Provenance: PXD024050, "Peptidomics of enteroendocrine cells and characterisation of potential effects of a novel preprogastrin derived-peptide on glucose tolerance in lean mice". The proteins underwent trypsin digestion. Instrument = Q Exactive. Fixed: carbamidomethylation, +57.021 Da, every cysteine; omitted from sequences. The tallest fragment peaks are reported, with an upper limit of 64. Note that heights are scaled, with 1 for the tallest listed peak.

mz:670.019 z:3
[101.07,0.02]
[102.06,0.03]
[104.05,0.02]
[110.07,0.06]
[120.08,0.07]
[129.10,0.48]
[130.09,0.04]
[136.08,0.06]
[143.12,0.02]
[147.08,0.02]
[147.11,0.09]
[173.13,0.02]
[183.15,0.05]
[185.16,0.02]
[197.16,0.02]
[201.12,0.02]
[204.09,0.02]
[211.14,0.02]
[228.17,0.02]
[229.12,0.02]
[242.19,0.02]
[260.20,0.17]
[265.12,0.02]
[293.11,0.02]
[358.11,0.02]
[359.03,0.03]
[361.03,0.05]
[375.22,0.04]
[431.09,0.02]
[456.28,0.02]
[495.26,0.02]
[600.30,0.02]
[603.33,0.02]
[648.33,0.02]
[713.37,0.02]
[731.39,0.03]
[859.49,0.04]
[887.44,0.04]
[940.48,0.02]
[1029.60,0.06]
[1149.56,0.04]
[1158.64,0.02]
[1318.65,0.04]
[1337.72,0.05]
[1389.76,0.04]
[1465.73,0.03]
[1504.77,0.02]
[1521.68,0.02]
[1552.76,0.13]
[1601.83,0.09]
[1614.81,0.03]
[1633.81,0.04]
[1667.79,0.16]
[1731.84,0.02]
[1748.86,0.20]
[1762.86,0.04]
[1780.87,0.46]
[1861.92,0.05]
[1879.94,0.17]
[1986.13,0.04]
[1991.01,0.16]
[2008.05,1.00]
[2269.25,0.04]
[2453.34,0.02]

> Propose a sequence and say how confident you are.
KVLDSFCEGLKQLDDLK (0.99)

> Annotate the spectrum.
m/z 101.07: immonium Q
m/z 102.06: immonium E
m/z 120.08: immonium F
m/z 129.10: y1-H2O
m/z 130.09: y1-NH3
m/z 147.11: y1
m/z 201.12: internal LD-CO
m/z 211.14: b2-NH3
m/z 228.17: b2
m/z 229.12: internal LD
m/z 242.19: y2-H2O
m/z 260.20: y2
m/z 375.22: y3
m/z 456.28: b4
m/z 603.33: y5
m/z 713.37: y6-H2O
m/z 731.39: y6
m/z 859.49: y7
m/z 940.48: y16 2+
m/z 1029.60: y9
m/z 1149.56: b10
m/z 1158.64: y10
m/z 1318.65: y11
m/z 1465.73: y12
m/z 1552.76: y13
m/z 1633.81: b14
m/z 1667.79: y14
m/z 1731.84: b15-NH3
m/z 1748.86: b15
m/z 1762.86: y15-H2O
m/z 1780.87: y15
m/z 1861.92: b16
m/z 1879.94: y16
m/z 2008.05: prec

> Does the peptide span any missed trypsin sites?
After K1 and K11; 2 in total.

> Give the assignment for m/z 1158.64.
For m/z 1158.64, the assignment is y10: the last 10 residues (EGLKQLDDLK), charge 1+.

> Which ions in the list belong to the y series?
y1, y2, y3, y5, y6, y7, y9, y10, y11, y12, y13, y14, y15 and y16.

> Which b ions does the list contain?
b2, b4, b10, b14, b15 and b16.